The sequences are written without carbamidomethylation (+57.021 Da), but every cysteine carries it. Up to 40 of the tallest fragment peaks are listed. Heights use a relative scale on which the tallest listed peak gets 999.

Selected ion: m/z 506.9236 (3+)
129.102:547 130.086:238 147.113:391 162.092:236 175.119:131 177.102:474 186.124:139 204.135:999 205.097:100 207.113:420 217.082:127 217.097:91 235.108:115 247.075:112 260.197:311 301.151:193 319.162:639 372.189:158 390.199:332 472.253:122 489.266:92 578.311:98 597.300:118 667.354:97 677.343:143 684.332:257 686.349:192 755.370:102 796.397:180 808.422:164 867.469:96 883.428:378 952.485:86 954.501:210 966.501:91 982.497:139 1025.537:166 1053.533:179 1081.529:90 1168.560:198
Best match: FSEVRPDAQVAN[+0.9840]GK [very high]
Molecular formula: C65H103N19O23
Calculated monoisotopic mass: 1517.7474 Da
Mass error: +1.0 ppm
Backbone bonds with an ion: 8 of 13
From protein: Outer membrane protein, OMP85 family (HMPREF0397_1768, D5REY3)
Species: Fusobacterium nucleatum
Ion assignments:
129.102 → y1-H2O
130.086 → y1-NH3
147.113 → y1
186.124 → y2-H2O
204.135 → y2
207.113 → a2
217.082 → internal-SE
217.097 → b2-H2O
235.108 → b2
301.151 → y3-H2O
319.162 → y3
372.189 → y4-H2O
390.199 → y4
472.253 → internal-SEVR
489.266 → y5
578.311 → y11++
677.343 → y13-H2O++
686.349 → y13++

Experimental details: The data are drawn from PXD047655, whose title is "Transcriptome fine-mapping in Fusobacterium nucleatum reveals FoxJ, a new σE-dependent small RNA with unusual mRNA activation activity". This one is from Fusobacterium nucleatum subsp. nucleatum ATCC 23726. Sample details: strain: ATCC 23726; material: cells; genome: NZ_CP028109.1. The proteins underwent trypsin digestion. Which instrument and fragmentation? Orbitrap Fusion and HCD.